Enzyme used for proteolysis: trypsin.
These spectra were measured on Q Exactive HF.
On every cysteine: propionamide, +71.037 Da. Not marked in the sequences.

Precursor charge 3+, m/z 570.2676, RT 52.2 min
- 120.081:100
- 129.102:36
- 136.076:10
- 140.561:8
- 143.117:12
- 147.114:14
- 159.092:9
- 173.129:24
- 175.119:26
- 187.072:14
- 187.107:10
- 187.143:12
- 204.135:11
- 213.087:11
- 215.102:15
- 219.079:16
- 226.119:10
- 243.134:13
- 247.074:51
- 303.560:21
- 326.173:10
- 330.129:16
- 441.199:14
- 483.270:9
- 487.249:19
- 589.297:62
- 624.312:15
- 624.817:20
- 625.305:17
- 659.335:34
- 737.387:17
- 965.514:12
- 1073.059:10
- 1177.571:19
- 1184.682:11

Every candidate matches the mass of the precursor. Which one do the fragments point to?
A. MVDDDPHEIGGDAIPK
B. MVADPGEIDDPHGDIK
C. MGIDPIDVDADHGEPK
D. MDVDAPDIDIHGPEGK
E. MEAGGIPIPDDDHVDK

D fits best. The matched b and y ions number 2 for A, 1 for B, 2 for C, 10 for D and 1 for E.

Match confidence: very strong
Interpreted peaks: y1-H2O (129.10) | y1 (147.11) | y2-NH3 (187.11) | y2 (204.14) | a2 (219.08) | b2 (247.07) | internal-PDI (326.17) | internal-DVD (330.13) | internal-PDID (441.20) | y5 (487.25) | y11++ (589.30) | y6 (624.31) | y12++ (624.82) | y7 (737.39) | y9 (965.51) | y11 (1177.57)